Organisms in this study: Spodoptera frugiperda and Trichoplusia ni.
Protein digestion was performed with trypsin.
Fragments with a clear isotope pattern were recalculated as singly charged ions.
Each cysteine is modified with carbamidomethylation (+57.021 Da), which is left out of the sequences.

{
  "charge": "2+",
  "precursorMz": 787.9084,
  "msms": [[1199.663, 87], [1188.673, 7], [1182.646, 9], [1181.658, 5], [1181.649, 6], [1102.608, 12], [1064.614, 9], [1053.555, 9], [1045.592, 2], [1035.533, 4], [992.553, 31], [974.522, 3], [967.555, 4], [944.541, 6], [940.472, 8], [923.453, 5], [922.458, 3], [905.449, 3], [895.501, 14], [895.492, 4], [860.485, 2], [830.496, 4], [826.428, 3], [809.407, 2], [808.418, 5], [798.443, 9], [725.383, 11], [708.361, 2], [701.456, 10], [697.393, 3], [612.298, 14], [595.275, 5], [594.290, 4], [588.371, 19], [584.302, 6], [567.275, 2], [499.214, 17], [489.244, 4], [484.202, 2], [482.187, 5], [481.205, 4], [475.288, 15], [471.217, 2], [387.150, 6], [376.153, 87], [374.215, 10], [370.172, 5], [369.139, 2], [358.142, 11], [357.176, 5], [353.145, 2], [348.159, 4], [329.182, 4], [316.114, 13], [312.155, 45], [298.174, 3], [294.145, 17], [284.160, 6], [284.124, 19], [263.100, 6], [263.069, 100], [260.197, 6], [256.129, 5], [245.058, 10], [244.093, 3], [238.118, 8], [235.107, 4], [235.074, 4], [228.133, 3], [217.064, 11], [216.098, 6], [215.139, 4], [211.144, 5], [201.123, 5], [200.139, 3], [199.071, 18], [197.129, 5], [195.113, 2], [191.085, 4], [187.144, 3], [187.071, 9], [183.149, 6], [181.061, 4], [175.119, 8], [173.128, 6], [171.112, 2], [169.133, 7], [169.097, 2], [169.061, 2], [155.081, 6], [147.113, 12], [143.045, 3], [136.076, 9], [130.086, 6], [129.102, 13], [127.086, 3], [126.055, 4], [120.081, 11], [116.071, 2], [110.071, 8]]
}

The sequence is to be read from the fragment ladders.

Precursor m/z 787.9084 at 2+ works out to 1573.802 Da neutral mass.

y series from the C-terminal end, starting value H2O + H+ (19.018):
y1 147.113: +128.095 = K
y2 260.197: +113.084 = L/I
y4 475.288: +215.091 = a gap, perhaps N + T, or Q + S
y5 588.371: +113.083 = L/I
y6 701.456: +113.085 = L/I
y7 830.496: +129.040 = E
y8 944.541: +114.045 = N
y9 1045.592: +101.051 = T
y10 1102.608: +57.016 = G
y11 1199.663: +97.055 = P
Remaining mass between the last y ion and MH+: 375.15 = a stretch of undetermined residues

Take a proton (1.007) as the start and read the b series from the N-terminus:
b2 263.069: +262.062 = a gap, perhaps D + M(+15.99), or M + M
b3 376.153: +113.084 = L/I

These steps get as far as <gap 262.062>LPGTNELL<gap 215.091>LK, leaving the gaps open. Mass does not tell L from I, so L stands for either.

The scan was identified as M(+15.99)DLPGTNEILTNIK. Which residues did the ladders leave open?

262.062: M(+15.99)D, 262.062 by calculation
215.091: TN, 215.091 by calculation
The whole peptide comes to 1573.802 Da, against 1573.802 measured.

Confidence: 0.99
Marked peaks:
internal-PG-CO: 127.086
y1-H2O: 129.102
y1-NH3: 130.086
y1: 147.113
internal-PG: 155.081
internal-LP-CO: 183.149
internal-LT-CO: 187.144
internal-LT-H2O: 197.129
b2-CH4SO: 199.071
internal-NI-CO: 200.139
internal-LP: 211.144
internal-LT: 215.139
internal-TN: 216.098
internal-NI: 228.133
a2: 235.074
internal-PGT-H2O: 238.118
internal-NE: 244.093
b2-H2O: 245.058
internal-PGT: 256.129
y2: 260.197
b2: 263.069
b3-CH4SO: 312.155
internal-LTN: 329.182
a3: 348.159
internal-NEI: 357.176
b3-H2O: 358.142
internal-PGTN: 370.172
b3: 376.153
y4: 475.288
internal-PGTNE: 499.214
b6-CH4SO: 567.275
y5: 588.371
internal-PGTNEI: 612.298
y6: 701.456
y7: 830.496
y8: 944.541
y9: 1045.592
y10: 1102.608
y11-H2O: 1181.649
y11-NH3: 1182.646
y11: 1199.663